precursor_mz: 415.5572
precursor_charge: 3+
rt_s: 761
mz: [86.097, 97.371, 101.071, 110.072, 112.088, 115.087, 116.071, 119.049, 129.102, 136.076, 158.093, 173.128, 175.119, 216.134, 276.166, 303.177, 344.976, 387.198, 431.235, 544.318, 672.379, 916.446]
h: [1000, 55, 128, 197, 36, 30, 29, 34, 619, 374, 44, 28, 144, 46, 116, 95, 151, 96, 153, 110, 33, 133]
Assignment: LSKDEQLQQR (99%)
Formula: C51H89N17O19 | Matched intensity: 53% | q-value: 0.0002 | Protein: Flagellar M-ring protein (fliF, P25798) | Position in protein: 504-513 | Order taken from the database: L1-K3, D4-E5
Peak identities:
y1 175.119
y2 303.177
y3 431.235
y4 544.318
y5 672.379
y7 916.446
y1-NH3 158.093
a2 173.128
int. SK 216.134
imm L/I 86.097
imm Q 101.071
imm R-NH3 112.088

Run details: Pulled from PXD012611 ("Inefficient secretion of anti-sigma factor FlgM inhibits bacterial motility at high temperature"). The sample was prepared from Escherichia coli. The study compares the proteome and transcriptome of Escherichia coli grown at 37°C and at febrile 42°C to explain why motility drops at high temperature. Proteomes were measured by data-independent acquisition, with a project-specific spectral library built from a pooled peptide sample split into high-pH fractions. Digestion protease: trypsin. Instrument = Q Exactive.